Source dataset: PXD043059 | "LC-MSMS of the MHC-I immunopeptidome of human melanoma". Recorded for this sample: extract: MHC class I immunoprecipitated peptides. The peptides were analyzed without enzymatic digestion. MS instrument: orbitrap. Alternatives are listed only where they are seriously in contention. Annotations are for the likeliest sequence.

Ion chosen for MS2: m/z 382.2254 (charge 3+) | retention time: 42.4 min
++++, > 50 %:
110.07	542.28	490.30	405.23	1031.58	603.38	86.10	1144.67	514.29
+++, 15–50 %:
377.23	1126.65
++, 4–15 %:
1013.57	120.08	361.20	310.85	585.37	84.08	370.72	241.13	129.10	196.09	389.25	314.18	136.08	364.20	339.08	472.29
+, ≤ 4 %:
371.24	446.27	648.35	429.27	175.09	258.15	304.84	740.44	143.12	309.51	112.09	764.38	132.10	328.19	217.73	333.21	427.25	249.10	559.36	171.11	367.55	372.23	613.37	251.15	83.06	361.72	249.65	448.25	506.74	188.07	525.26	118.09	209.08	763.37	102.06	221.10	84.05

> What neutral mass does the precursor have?
Evaluating 3 × (m/z − 1.00728) gives 1143.654 Da.

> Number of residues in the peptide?
Its length is 9 residues.

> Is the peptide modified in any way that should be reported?
No.

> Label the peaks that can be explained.
* 86.10 = imm. L/I
* 110.07 = imm. H
* 112.09 = imm. R-NH3
* 120.08 = imm. F
* 132.10 = y1
* 241.13 = b2-NH3
* 251.15 = internal HL
* 258.15 = b2
* 328.19 = b5++
* 361.72 = y6-H2O++
* 370.72 = y6++
* 371.24 = y3-H2O
* 372.23 = y3-NH3
* 377.23 = a3
* 389.25 = y3
* 405.23 = b3
* 448.25 = b7-NH3++
* 472.29 = y4-H2O
* 490.30 = y4
* 514.29 = a4
* 525.26 = b4-NH3
* 542.28 = b4
* 585.37 = y5-H2O
* 603.38 = y5
* 740.44 = y6
* 1013.57 = b8

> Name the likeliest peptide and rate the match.
RTFHLTRTL
ID confidence: firm

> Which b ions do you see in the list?
b2, b3, b4, b5 and b8.

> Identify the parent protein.
Interleukin-1 receptor accessory protein (IL1RAP, Q9NPH3), residues 221 to 229.